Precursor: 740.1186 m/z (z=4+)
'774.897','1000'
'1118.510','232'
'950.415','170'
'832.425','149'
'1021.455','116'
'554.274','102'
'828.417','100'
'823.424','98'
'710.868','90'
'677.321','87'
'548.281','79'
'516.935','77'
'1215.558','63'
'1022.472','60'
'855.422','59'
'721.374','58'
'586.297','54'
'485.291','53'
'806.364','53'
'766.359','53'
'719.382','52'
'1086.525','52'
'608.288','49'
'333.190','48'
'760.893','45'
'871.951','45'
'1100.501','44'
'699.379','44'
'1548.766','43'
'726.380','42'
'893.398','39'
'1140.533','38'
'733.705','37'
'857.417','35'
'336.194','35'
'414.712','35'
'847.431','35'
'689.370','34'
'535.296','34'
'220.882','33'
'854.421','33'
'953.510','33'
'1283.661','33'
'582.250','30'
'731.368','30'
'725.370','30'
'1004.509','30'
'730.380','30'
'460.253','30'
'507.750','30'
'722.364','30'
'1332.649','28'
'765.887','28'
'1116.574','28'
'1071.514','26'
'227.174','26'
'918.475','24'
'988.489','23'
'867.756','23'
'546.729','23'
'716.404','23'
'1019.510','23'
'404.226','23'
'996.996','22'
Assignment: SIRNDIEWGVLHQPPPPAGSEEGSAWK [0.99]
Mods: none; Calculated mass: 2956.4468 Da; Error: -0.5 ppm; Intensity explained: 66%; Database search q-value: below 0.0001; Source protein: Mid1-interacting protein 1 (MID1IP1, Q9NPA3); Location: 96-122; Measured neutral mass: 2956.445 Da
Explained peaks: 333.19 [y2]; 404.23 [y3]; 414.71 [b7++]; 460.25 [int PPPPA]; 507.75 [b8++]; 516.94 [b13+++]; 548.28 [y5]; 586.30 [b5]; 608.29 [y12++]; 677.32 [y6]; 699.38 [b6]; 710.87 [b12++]; 765.89 [b13-H2O++]; 774.90 [b13++]; 806.36 [y7]; 823.42 [b14++]; 828.42 [b7]; 867.76 [y24+++]; 871.95 [b15++]; 893.40 [y8]; 950.42 [y9]; 1004.51 [b18++]; 1021.46 [y10]; 1071.51 [b9]; 1100.50 [y11-H2O]; 1118.51 [y11]; 1215.56 [y12]; 1283.66 [b11]; 1548.77 [b13]

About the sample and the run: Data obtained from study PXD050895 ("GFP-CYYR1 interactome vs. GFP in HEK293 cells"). Species sampled: Homo sapiens. Sample details: strain: HEK293; material: cell lysate; extract: GFP-Trap affinity pull-down. Proteolysis was carried out with trypsin. Instrument used: Q Exactive HF-X. Fragmentation used: HCD.